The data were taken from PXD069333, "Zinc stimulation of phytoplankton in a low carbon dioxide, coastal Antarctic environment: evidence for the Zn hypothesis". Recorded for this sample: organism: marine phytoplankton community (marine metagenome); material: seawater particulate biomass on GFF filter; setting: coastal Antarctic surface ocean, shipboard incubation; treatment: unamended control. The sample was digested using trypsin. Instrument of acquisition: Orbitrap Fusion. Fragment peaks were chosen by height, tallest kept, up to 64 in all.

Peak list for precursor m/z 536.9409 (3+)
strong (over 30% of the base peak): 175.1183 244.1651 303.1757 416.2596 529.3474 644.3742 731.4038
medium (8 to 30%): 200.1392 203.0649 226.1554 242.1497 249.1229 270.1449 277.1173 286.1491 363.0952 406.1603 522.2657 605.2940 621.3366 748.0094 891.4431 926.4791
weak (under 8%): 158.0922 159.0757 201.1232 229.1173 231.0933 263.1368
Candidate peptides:
* AKFEELC(cam)SDLIQR (confidence 99%)
Modified residues: carbamidomethylation on C7 | Theoretical neutral mass: 1607.7977 Da | Intensity explained: 79% | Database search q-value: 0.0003 | Stretches of unproven order: A1-K2, F3-E5
Ion assignments: 175.12: y1, 303.18: y2, 416.26: y3, 529.35: y4, 644.37: y5, 731.40: y6, 891.44: y7, 200.14: b2, 605.29: b5, 158.09: y1-NH3, 286.15: y2-NH3, 201.12: internal DL-CO, 203.06: internal SD, 229.12: internal DL, 242.15: internal IQ, 249.12: internal FE-CO, 277.12: internal FE, 363.10: internal C(cam)SD, 406.16: internal FEE